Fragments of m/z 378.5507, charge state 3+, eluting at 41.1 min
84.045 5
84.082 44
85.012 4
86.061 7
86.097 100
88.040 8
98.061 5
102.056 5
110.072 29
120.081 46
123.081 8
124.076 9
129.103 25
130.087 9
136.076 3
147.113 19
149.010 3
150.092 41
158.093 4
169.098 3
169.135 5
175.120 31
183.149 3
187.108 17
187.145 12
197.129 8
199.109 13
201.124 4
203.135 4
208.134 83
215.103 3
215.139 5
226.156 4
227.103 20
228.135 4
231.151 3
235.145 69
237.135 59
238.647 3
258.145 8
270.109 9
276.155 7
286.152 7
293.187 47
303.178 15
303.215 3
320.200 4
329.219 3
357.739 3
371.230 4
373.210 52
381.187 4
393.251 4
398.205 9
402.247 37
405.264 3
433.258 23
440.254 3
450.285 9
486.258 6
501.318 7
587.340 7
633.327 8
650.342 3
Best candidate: KLEDFVVQR
Estimated confidence: firm
Could also be: -
Mods: none
Matched intensity: 32%
Bonds covered: 6 of 8
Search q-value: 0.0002
From protein: CSD domain-containing protein (KsCSTR_08300, Q1PZB4)
Protein positions: 93-101
Precursor neutral mass: 1132.630 Da
Order not shown by the fragments: K1-E3
Ions assigned: imm. L/I at 86.097, imm. F at 120.081, imm. K-NH3 at 84.082, y3 at 402.247, y1 at 175.120, y2 at 303.178, imm. D at 88.040, b5 at 633.327, y2-NH3 at 286.152, y4 at 501.318, b4 at 486.258, imm. E-H2O at 84.045, imm. E at 102.056, b3 at 371.230, y1-NH3 at 158.093

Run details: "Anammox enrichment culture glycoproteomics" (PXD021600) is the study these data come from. Species in the dataset: Candidatus Kuenenia stuttgartensis and Candidatus Brocadia sapporoensis. Sample details: material: enrichment culture biomass. Protease used: trypsin. Instrument and fragmentation method: Q Exactive, HCD.